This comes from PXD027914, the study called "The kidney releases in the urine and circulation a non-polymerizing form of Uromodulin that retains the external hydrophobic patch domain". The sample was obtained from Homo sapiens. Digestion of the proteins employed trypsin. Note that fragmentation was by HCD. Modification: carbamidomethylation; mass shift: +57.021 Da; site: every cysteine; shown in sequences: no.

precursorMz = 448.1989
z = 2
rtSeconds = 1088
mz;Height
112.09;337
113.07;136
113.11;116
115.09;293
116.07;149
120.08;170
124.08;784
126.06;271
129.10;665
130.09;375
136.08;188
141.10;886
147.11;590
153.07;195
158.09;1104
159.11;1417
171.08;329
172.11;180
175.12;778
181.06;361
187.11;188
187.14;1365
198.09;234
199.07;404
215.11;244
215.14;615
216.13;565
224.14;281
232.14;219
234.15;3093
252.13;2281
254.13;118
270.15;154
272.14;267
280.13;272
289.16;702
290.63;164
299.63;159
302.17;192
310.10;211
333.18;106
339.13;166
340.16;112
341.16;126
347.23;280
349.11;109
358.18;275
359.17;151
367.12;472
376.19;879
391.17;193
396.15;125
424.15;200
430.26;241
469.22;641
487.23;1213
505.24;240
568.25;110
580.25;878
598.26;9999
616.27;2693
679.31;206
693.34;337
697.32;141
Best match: DFQESNR
Estimated confidence: 95%
Could also be: n/a
Elemental formula: C36H54N12O15; Bond coverage: 4 of 6; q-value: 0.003; Protein match: Ceruloplasmin (CP, P00450); Taxon: Homo sapiens
Labelled peaks: imm. R-NH3 112.09 | imm. F 120.08 | y1-NH3 158.09 | y1 175.12 | y2-NH3 272.14 | y2 289.16 | y3-H2O 358.18 | y3-NH3 359.17 | y3 376.19 | b3 391.17 | y4-H2O 487.23 | y4 505.24 | y5-NH3 616.27